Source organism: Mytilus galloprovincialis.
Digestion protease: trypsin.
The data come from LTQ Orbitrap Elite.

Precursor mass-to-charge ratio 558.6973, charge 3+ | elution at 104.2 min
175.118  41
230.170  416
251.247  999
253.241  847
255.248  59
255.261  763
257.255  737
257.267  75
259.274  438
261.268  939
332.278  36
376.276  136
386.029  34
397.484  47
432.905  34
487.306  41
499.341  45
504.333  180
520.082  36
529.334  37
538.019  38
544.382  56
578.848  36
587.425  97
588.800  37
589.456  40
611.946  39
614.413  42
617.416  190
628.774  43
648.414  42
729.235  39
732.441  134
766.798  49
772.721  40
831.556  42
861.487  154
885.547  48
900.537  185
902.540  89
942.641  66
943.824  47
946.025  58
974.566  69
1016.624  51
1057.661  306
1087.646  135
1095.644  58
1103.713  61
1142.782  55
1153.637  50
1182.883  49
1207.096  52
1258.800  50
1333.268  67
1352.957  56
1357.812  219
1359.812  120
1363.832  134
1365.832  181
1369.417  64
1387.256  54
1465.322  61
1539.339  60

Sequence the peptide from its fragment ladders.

The neutral mass of the precursor (m/z 558.6973, 3+) is 1673.070 Da.

y ions read from the C-terminal end; the starting point is water plus a proton (19.018):
y1 376.276: +357.258 = K(+229.16)
y2 504.333: +128.057 = Q
y3 617.416: +113.083 = L/I
y4 732.441: +115.025 = D
y5 861.487: +129.046 = E
y6 974.566: +113.079 = L/I
y7 1087.646: +113.080 = L/I
From the last y ion to the whole peptide (MH+): 586.43 = K(+229.16) with the terminal +229.16

With a proton (1.007) as the starting point, the b ladder from the N-terminus reads:
b1 587.425: +586.418 = K(+229.16) with the terminal +229.16
b 942.641: +355.216 = a stretch of undetermined residues
b 1057.661: +115.020 = D
Remainder from the last b ion to MH+ minus water: 598.41 = a stretch of undetermined residues

Result: [+229.1629]-K[+229.1629]LIEDIQK[+229.1629], 1673.070 Da (calculated). These steps cannot tell L from I.

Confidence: very high
Annotated peaks: whole tag at 230.170 | b(5) at 1057.661 | y(3) at 617.416 | y(2) at 504.333 | y(5) at 861.487 | y(1) at 376.276 | y(7) at 1087.646 | y(4) at 732.441 | b(1) at 587.425 | y(6) at 974.566 | b(4) at 942.641 | y(2)-NH3 at 487.306 | b(5)(2+) at 529.334